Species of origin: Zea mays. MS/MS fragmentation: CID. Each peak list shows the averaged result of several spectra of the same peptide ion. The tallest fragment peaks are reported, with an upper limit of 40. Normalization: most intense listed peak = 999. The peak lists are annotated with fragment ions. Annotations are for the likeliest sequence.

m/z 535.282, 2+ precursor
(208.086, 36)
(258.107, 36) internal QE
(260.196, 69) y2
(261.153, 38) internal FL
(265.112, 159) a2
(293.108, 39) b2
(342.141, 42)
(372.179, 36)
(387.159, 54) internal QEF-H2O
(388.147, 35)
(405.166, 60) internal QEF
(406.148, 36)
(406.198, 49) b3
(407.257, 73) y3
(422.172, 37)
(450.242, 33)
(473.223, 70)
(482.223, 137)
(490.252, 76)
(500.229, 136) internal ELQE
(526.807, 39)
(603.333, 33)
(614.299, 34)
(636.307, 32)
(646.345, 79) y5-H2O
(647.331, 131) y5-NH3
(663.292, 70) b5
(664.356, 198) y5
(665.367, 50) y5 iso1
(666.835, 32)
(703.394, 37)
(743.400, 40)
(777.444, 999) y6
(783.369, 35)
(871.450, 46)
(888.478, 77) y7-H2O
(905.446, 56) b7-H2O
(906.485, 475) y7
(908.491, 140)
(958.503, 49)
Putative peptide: YELQEFLK, confident, 99%
Modified residues: none | Formula: C51H76N10O15 | Share of listed intensity explained: 73% | Bonds covered: 5 of 7 | Residues whose order the peaks leave open: Q4-E5, L7-K8